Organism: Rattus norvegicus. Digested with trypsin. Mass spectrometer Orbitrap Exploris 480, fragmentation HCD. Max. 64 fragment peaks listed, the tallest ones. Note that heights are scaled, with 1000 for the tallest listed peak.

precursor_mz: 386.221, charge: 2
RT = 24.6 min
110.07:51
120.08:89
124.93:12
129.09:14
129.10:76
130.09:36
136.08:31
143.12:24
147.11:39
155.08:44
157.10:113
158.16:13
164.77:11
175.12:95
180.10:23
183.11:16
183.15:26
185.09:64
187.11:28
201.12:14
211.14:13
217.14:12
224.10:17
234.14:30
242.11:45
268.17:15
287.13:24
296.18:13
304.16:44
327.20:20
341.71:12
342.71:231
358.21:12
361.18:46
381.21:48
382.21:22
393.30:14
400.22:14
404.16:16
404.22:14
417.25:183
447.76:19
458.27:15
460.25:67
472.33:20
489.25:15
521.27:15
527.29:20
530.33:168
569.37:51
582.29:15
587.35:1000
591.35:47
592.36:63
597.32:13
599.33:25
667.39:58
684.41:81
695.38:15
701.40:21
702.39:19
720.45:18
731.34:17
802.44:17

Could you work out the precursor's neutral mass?
Computed: 770.427 Da. Method: (m/z − 1.00728) × 2.

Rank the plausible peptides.
#1 SPGLLER (confidence 0.99)

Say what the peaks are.
m/z 587.35: y(5)+
m/z 342.71: y(6)++
m/z 417.25: y(3)+
m/z 530.33: y(4)+
m/z 157.10: a(2)+
m/z 175.12: y(1)+
m/z 684.41: y(6)+
m/z 185.09: b(2)+
m/z 242.11: b(3)+
m/z 155.08: int PG
m/z 304.16: y(2)+
m/z 287.13: y(2)-NH3+
m/z 224.10: b(3)-H2O+
m/z 268.17: int PGL
m/z 400.22: y(3)-NH3+
m/z 597.32: b(6)+

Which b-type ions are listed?
b2, b3 and b6.

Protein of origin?
Ankyrin repeat domain-containing protein 34A (Ankrd34a, Q5BJT1), residues 399 to 405.

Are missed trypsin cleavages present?
There are none.